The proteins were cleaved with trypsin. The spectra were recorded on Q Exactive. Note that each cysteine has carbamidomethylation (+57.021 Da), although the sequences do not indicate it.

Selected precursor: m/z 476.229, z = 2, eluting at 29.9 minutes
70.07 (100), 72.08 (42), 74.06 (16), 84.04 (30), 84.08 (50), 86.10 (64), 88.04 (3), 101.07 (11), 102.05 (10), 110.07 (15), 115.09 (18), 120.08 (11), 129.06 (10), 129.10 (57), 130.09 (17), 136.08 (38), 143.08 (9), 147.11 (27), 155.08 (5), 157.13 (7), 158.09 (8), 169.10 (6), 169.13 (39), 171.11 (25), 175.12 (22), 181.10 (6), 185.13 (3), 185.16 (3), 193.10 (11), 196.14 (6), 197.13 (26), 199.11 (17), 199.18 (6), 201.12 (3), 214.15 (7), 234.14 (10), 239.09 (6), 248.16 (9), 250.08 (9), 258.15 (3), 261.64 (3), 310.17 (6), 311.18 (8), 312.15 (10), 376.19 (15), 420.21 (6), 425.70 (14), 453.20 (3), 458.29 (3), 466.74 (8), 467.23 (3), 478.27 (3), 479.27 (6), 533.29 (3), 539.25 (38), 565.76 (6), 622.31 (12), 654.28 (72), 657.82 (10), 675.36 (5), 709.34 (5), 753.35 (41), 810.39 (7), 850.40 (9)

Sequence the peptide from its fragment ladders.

With a charge of 2+, the precursor at m/z 476.229 amounts to 950.443 Da as a neutral molecule.

With water plus a proton (19.018) as the starting point, the y ladder from the C-terminus reads:
y1 175.12: +156.10 = R
y? 376.19: +201.07 = possibly N + S
y? 539.25: +163.06 = Y
y? 654.28: +115.03 = D
y? 753.35: +99.07 = V
y? 850.40: +97.05 = P
From: last y ion; to: whole peptide (MH+); difference: 101.05 = T

These singly charged ions give only part of the sequence: TPVDY{201.07}R.

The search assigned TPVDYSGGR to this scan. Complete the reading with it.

The gap of 201.07 is SGG, calculated 201.075.
The peptide's calculated mass is 950.446 Da.

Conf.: confident, 99%
Annotated peaks: {"70.07": "imm(P)", "72.08": "imm(V)", "74.06": "a_1", "88.04": "imm(D)", "136.08": "imm(Y)", "158.09": "y_1-NH3", "169.13": "internal-PV-CO", "171.11": "a_2", "175.12": "y_1", "181.10": "b_2-H2O", "197.13": "internal-PV", "199.11": "b_2", "312.15": "internal-PVD", "376.19": "y_4", "425.70": "y_8^2", "539.25": "y_5", "654.28": "y_6", "753.35": "y_7", "850.40": "y_8"}